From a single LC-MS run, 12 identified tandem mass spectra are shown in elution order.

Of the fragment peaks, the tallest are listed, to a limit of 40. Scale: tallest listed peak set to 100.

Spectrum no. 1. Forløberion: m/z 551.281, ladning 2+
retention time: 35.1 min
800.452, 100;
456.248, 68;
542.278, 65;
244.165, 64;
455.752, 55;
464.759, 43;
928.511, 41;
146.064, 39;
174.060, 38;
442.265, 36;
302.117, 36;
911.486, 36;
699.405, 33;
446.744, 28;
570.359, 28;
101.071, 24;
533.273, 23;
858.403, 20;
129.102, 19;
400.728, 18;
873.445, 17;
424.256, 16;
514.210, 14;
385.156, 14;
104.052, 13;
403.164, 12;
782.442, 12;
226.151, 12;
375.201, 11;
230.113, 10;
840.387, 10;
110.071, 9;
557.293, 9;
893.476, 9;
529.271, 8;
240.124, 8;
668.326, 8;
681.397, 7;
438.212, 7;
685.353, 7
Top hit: (ac)-MQTEKPTPK
Confidence: probable
Also possible: none
Assigned peaks: 800.45 -> y7 | 456.25 -> y8-NH3²⁺ | 542.28 -> precursor-H2O²⁺ | 244.17 -> y2 | 455.75 -> y8-H2O²⁺ | 464.76 -> y8²⁺ | 928.51 -> y8 | 146.06 -> a1 | 174.06 -> b1 | 442.27 -> y4 | 302.12 -> b2 | 911.49 -> y8-NH3 | 699.41 -> y6 | 570.36 -> y5 | 101.07 -> imm. Q | 858.40 -> b7 | 129.10 -> y1-H2O | 400.73 -> y7²⁺ | 424.26 -> y4-H2O | 385.16 -> b3-H2O | 104.05 -> imm. M | 403.16 -> b3 | 782.44 -> y7-H2O | 230.11 -> int(QT) | 840.39 -> b7-H2O | 681.40 -> y6-H2O

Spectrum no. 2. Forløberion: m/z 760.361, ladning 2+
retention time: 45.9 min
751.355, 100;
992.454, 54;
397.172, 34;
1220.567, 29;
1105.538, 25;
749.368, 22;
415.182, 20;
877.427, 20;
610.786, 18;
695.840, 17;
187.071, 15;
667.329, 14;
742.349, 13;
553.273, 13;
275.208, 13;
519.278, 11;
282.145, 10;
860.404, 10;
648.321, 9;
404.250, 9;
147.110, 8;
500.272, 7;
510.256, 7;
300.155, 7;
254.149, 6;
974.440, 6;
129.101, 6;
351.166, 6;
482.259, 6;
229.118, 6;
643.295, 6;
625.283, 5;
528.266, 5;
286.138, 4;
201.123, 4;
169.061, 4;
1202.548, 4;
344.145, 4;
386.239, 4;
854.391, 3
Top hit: EGLDLDQTEDEKK
Confidence: secure
Also possible: none
Assigned peaks: 751.36 -> precursor-H2O²⁺ | 992.45 -> y8 | 397.17 -> b4-H2O | 1220.57 -> y10 | 1105.54 -> y9 | 749.37 -> y6 | 415.18 -> b4 | 877.43 -> y7 | 610.79 -> y10²⁺ | 695.84 -> y12²⁺ | 187.07 -> b2 | 667.33 -> y11²⁺ | 553.27 -> y9²⁺ | 275.21 -> y2 | 519.28 -> y4 | 282.15 -> b3-H2O | 860.40 -> y7-NH3 | 648.32 -> y5 | 404.25 -> y3 | 147.11 -> y1 | 500.27 -> a5 | 510.26 -> b5-H2O | 300.16 -> b3 | 974.44 -> y8-H2O | 129.10 -> y1-H2O | 229.12 -> int(LD) | 643.30 -> b6 | 625.28 -> b6-H2O | 528.27 -> b5 | 286.14 -> int(GLD) | 201.12 -> int(LD-CO) | 169.06 -> b2-H2O | 1202.55 -> y10-H2O | 344.15 -> int(DLD) | 386.24 -> y3-H2O | 854.39 -> b8-H2O

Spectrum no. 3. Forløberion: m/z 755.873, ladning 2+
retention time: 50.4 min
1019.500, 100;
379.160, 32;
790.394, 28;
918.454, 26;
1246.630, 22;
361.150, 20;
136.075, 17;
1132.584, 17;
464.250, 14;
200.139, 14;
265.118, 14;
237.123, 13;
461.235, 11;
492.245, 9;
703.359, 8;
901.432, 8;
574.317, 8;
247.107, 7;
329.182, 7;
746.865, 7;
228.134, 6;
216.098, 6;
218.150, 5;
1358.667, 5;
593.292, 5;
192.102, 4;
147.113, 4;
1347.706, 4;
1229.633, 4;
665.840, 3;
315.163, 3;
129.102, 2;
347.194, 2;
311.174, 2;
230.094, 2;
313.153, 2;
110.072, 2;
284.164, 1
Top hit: YTNITQSEINEAK
Confidence: secure
Also possible: none
Assigned peaks: 1019.50 -> y9 | 379.16 -> b3 | 790.39 -> y7 | 918.45 -> y8 | 1246.63 -> y11 | 361.15 -> b3-H2O | 136.08 -> imm. Y | 1132.58 -> y10 | 464.25 -> a4 | 200.14 -> y2-H2O | 265.12 -> b2 | 237.12 -> a2 | 461.24 -> y4 | 492.25 -> b4 | 703.36 -> y6 | 901.43 -> y8-NH3 | 574.32 -> y5 | 247.11 -> b2-H2O | 329.18 -> y3-H2O | 746.87 -> precursor-H2O²⁺ | 228.13 -> int(NI) | 216.10 -> int(TN) | 218.15 -> y2 | 593.29 -> b5 | 147.11 -> y1 | 129.10 -> y1-H2O | 347.19 -> y3

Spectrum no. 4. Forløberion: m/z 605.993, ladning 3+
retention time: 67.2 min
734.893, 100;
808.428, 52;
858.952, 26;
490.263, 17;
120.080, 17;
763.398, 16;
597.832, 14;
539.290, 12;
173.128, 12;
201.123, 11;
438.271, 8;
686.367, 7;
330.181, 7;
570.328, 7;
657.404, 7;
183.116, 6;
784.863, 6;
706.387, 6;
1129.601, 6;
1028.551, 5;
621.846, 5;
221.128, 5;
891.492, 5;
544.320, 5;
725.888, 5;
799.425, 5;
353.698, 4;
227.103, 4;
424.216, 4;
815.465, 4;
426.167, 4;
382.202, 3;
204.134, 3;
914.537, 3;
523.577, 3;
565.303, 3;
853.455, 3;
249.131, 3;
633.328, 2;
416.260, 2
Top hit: VTFPEITHKPIEGYGK
Confidence: secure
Also possible: none
Assigned peaks: 734.89 -> y13²⁺ | 808.43 -> y14²⁺ | 858.95 -> y15²⁺ | 490.26 -> y13³⁺ | 120.08 -> imm. F | 763.40 -> y7 | 539.29 -> y14³⁺ | 173.13 -> a2 | 201.12 -> b2 | 686.37 -> y12²⁺ | 330.18 -> b3-H2O | 706.39 -> int(PEITHK) | 1129.60 -> y10 | 1028.55 -> y9 | 621.85 -> y11²⁺ | 891.49 -> y8 | 725.89 -> y13-H2O²⁺ | 799.43 -> y14-H2O²⁺ | 227.10 -> int(PE) | 424.22 -> y4 | 382.20 -> y7²⁺ | 204.13 -> y2 | 565.30 -> y10²⁺

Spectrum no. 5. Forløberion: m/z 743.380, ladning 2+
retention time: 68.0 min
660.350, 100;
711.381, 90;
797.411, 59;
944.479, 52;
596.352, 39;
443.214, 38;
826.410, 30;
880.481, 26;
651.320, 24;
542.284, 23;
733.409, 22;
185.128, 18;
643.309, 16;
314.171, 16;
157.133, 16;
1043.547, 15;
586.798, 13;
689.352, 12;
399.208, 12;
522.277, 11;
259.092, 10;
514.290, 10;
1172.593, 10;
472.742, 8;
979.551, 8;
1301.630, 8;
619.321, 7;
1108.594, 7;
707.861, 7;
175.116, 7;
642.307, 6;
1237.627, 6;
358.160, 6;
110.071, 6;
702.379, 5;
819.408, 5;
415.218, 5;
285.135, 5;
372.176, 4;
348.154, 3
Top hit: ALEEVFHPIM(ox)QR
Confidence: secure
Also possible: none
Assigned peaks: 660.35 -> y5 | 711.38 -> precursor-CH4SO²⁺ | 797.41 -> y6 | 944.48 -> y7 | 596.35 -> y5-CH4SO | 443.21 -> b4 | 826.41 -> b7 | 880.48 -> y7-CH4SO | 651.32 -> y10²⁺ | 542.28 -> b5 | 733.41 -> y6-CH4SO | 185.13 -> b2 | 314.17 -> b3 | 157.13 -> a2 | 1043.55 -> y8 | 586.80 -> y9²⁺ | 689.35 -> b6 | 399.21 -> y6²⁺ | 522.28 -> y8²⁺ | 259.09 -> int(EE) | 514.29 -> a5 | 1172.59 -> y9 | 472.74 -> y7²⁺ | 979.55 -> y8-CH4SO | 1301.63 -> y10 | 619.32 -> y10-CH4SO²⁺ | 1108.59 -> y9-CH4SO | 707.86 -> y11²⁺ | 1237.63 -> y10-CH4SO | 358.16 -> int(EEV) | 110.07 -> imm. H | 415.22 -> a4 | 285.14 -> int(FH) | 372.18 -> int(LEE)

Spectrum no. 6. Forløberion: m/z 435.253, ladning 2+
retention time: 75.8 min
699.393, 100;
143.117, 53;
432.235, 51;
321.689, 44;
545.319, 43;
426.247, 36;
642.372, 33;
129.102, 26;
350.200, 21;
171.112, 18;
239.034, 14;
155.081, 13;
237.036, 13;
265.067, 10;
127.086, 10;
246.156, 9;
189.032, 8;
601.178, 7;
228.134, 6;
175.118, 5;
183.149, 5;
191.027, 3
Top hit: GLGPLWAR
Confidence: secure
Also possible: none
Assigned peaks: 699.39 -> y6 | 143.12 -> a2 | 432.24 -> y3 | 321.69 -> y5²⁺ | 545.32 -> y4 | 426.25 -> precursor-H2O²⁺ | 642.37 -> y5 | 350.20 -> y6²⁺ | 171.11 -> b2 | 155.08 -> int(GP) | 127.09 -> int(GP-CO) | 246.16 -> y2 | 228.13 -> b3 | 175.12 -> y1

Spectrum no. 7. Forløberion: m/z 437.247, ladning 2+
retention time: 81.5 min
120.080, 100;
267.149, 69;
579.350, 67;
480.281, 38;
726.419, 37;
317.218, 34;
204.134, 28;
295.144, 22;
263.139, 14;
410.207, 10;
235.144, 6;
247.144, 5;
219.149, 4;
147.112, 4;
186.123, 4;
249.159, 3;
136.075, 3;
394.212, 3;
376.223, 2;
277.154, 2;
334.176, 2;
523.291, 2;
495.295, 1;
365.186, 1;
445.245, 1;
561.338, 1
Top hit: FFVYLGK
Confidence: secure
Also possible: none
Assigned peaks: 120.08 -> imm. F | 267.15 -> a2 | 579.35 -> y5 | 480.28 -> y4 | 726.42 -> y6 | 317.22 -> y3 | 204.13 -> y2 | 295.14 -> b2 | 263.14 -> int(VY) | 410.21 -> int(FVY) | 235.14 -> int(VY-CO) | 247.14 -> int(FV) | 219.15 -> int(FV-CO) | 147.11 -> y1 | 186.12 -> y2-H2O | 249.16 -> int(YL-CO) | 136.08 -> imm. Y | 394.21 -> b3 | 376.22 -> int(VYL) | 277.15 -> int(YL) | 334.18 -> int(YLG) | 523.29 -> int(FVYL)

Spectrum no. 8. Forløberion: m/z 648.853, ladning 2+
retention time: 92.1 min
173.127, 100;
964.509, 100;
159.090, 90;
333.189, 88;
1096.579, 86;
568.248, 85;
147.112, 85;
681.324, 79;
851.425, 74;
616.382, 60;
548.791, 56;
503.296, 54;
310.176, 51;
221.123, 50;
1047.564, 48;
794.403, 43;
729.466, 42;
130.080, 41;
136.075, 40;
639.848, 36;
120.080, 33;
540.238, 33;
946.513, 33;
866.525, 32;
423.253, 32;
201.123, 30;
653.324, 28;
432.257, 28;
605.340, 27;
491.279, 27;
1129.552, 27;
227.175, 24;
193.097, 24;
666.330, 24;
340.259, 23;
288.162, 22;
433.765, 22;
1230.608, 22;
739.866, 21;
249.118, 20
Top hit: SLDDHIIGLWK
Confidence: secure
Also possible: none
Assigned peaks: 173.13 -> a2 | 964.51 -> b9 | 159.09 -> imm. W | 333.19 -> y2 | 1096.58 -> y9 | 147.11 -> y1 | 681.32 -> b6 | 851.43 -> b8 | 616.38 -> y5 | 548.79 -> y9²⁺ | 503.30 -> y4 | 794.40 -> b7 | 729.47 -> y6 | 639.85 -> precursor-H2O²⁺ | 866.53 -> y7 | 201.12 -> b2 | 653.32 -> a6 | 605.34 -> y10²⁺ | 491.28 -> y8²⁺ | 227.18 -> int(II) | 433.77 -> y7²⁺

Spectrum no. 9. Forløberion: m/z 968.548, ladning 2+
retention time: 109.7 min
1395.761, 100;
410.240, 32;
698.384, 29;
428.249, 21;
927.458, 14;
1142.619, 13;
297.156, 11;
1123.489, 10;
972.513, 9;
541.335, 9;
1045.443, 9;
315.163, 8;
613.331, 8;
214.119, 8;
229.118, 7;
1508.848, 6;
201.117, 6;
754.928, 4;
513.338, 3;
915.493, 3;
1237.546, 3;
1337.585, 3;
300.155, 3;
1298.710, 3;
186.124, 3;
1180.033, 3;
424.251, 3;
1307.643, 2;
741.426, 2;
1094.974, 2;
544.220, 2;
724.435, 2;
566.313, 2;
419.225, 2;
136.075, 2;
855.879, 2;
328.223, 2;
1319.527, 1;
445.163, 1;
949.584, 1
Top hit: NVTLIPGVGIGPEITNSVR
Confidence: probable
Also possible: none
Assigned peaks: 1395.76 -> y14 | 410.24 -> b4-H2O | 698.38 -> y14²⁺ | 428.25 -> b4 | 1142.62 -> y11 | 297.16 -> b3-H2O | 972.51 -> y9 | 541.34 -> b5 | 315.16 -> b3 | 214.12 -> b2 | 1508.85 -> y15 | 754.93 -> y15²⁺ | 513.34 -> a5 | 915.49 -> y8 | 1298.71 -> y13 | 186.12 -> a2 | 328.22 -> int(TLI)

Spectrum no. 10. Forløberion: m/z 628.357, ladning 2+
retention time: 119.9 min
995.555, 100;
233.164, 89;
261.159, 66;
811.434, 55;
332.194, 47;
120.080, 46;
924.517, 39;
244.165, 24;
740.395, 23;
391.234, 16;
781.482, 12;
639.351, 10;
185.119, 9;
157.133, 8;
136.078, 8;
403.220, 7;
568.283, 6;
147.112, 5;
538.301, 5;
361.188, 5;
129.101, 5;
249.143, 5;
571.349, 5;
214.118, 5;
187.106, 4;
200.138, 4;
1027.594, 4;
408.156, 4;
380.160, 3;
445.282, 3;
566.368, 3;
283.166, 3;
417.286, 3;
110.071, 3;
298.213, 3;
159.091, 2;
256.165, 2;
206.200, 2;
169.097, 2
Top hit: FLALATTFFPK
Confidence: secure
Also possible: none
Assigned peaks: 995.56 -> y9 | 233.16 -> a2 | 261.16 -> b2 | 811.43 -> y7 | 332.19 -> b3 | 120.08 -> imm. F | 924.52 -> y8 | 244.17 -> y2 | 740.40 -> y6 | 391.23 -> y3 | 639.35 -> y5 | 147.11 -> y1 | 538.30 -> y4 | 129.10 -> y1-H2O | 445.28 -> b4 | 417.29 -> a4 | 298.21 -> int(LAL) | 256.17 -> int(ALA)

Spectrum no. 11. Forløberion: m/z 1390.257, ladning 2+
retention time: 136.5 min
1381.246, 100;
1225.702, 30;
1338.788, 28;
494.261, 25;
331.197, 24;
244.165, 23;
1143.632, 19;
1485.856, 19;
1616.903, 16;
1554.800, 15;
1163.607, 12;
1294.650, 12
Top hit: FRPQLQTQLILFMSLNQNIYSPK
Confidence: probable
Also possible: none
Assigned peaks: 1381.25 -> precursor-H2O²⁺ | 1225.70 -> b10 | 1338.79 -> b11 | 494.26 -> y4 | 331.20 -> y3 | 244.17 -> y2 | 1143.63 -> b19²⁺ | 1485.86 -> b12 | 1616.90 -> b13 | 1554.80 -> y13 | 1163.61 -> y10 | 1294.65 -> y11

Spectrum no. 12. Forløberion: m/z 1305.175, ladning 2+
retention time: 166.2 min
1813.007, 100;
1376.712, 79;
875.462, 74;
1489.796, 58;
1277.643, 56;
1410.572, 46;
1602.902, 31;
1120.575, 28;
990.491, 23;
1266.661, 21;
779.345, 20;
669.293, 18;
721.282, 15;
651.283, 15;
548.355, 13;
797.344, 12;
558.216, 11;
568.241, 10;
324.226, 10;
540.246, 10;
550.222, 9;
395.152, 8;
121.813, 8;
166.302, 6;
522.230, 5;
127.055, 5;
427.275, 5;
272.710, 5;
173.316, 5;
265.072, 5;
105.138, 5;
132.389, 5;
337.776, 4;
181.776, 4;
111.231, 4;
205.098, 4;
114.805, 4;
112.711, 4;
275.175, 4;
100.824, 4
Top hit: GFESFTQPLLIVTSVDPDDLFLR
Confidence: secure
Also possible: none
Assigned peaks: 1813.01 -> y16 | 1376.71 -> y12 | 875.46 -> y7 | 1489.80 -> y13 | 1277.64 -> y11 | 1602.90 -> y14 | 1120.58 -> b10 | 990.49 -> y8 | 779.35 -> b7-H2O | 669.29 -> b6 | 651.28 -> b6-H2O | 548.36 -> y4 | 797.34 -> b7 | 568.24 -> b5 | 324.23 -> int(PLL) | 540.25 -> a5 | 550.22 -> b5-H2O | 205.10 -> b2

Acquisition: Taxon: Paramecium triaurelia. The study asks how germline-specific scnRNAs are selected during programmed DNA elimination in Paramecium and identifies Gtsf1 as a Ptiwi09 partner. For the proteomics, 3xFLAG-Ptiwi09-expressing cells and non-transformed control cells near the onset of autogamy were used for anti-FLAG immunoprecipitation. Co-purified proteins were compared by label-free MS: four Ptiwi09 IP replicates against two control IP replicates. Recorded for this sample: strain: 51; material: whole cells; time: about 1.5 h before onset of autogamy; extract: anti-FLAG immunoprecipitation. Cleaved with trypsin. What were the spectra measured on? LTQ Orbitrap Elite.